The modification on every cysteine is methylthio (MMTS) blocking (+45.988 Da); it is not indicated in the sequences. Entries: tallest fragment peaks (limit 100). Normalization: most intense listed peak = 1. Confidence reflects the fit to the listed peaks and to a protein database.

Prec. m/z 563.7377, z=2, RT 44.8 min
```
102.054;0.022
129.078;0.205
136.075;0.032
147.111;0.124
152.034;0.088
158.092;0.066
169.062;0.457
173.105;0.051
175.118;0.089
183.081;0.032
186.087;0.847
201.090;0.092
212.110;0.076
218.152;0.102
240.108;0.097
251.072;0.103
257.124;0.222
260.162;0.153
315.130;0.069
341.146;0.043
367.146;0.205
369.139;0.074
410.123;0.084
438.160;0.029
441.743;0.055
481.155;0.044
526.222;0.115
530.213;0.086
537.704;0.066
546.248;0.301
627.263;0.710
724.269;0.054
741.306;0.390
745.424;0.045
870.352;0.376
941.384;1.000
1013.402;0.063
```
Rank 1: GQAENPYCAK (prob. 0.99)
PTMs: only the fixed ones
Chemical formula: C46H71N13O16S2
Monoisotopic mass: 1125.4583 Da
Intensity explained: 76%
Bond coverage: 8 of 9
Measured neutral mass: 1125.461 Da
Stretches of unproven order: G1-Q2
Peak assignments: y8 941.384; b2 186.087; y5 627.263; b2-NH3 169.062; y6 741.306; y7 870.352; b3 257.124; y3 367.146; y1 147.111; y9-H2O²⁺ 526.222; y2 218.152; y4 530.213; PYC internal 410.123; b4-NH3 369.139; AEN internal 315.130; a2 158.092; PYCA internal 481.155; ENP internal 341.146; imm. Y 136.075; imm. E 102.054

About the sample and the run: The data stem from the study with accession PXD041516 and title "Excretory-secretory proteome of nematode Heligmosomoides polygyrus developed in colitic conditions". The sample originates from Heligmosomoides polygyrus bakeri. The sample was digested using trypsin. MS used: LTQ Orbitrap Elite.